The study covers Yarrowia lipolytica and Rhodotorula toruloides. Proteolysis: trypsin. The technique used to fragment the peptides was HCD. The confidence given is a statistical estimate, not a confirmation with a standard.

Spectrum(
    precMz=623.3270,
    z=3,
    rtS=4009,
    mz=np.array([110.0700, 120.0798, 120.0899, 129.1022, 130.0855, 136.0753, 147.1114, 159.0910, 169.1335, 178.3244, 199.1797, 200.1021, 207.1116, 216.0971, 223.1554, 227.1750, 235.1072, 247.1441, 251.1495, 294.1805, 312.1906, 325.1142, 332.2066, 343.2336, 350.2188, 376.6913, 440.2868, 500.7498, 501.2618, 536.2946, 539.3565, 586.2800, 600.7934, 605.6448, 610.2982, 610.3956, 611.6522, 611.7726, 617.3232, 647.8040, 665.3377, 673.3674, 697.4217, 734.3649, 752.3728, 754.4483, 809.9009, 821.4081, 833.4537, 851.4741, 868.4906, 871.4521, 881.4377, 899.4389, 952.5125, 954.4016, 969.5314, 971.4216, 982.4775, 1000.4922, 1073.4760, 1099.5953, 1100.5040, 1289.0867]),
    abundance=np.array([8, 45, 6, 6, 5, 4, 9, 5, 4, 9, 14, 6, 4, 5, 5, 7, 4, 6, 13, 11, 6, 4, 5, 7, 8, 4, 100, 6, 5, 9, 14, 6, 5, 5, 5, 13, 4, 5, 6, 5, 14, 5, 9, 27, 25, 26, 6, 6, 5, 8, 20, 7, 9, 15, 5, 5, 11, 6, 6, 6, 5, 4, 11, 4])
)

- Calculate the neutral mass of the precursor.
  Take the m/z, subtract 1.00728, multiply what remains by 3, and you get 1866.959 Da.

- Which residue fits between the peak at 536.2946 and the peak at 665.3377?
  The gap comes to 129.0431. The residue that fits is glutamate (E), residue mass 129.0426.

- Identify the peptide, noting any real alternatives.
  HLVWESFTNGSAVPPVK (confidence 0.99)

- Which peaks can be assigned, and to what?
  440.2868 y4; 120.0798 imm F; 734.3649 b6-H2O; 754.4483 y8; 752.3728 b6; 868.4906 y9; 899.4389 b7; 665.3377 b5; 539.3565 y5; 251.1495 b2; 610.3956 y6; 969.5314 y10; 294.1805 int. VPP; 881.4377 b7-H2O; 147.1114 y1; 536.2946 b4; 697.4217 y7; 110.0700 imm H; 851.4741 y9-NH3; 350.2188 b3; 343.2336 y3; 871.4521 a7; 586.2800 b10^2+; 1000.4922 b8; 129.1022 y1-H2O; 617.3232 precursor-H2O^3+; 500.7498 b8^2+; 982.4775 b8-H2O; 332.2066 b3-H2O; 223.1554 a2; 130.0855 y1-NH3; 159.0910 imm W; 216.0971 int. TN; 952.5125 y10-NH3; 1099.5953 y11-NH3; 376.6913 b6^2+; 235.1072 int. SF; 207.1116 int. SF-CO

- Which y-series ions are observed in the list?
  y1, y3, y4, y5, y6, y7, y8, y9 and y10.

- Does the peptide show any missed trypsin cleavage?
  No site was missed.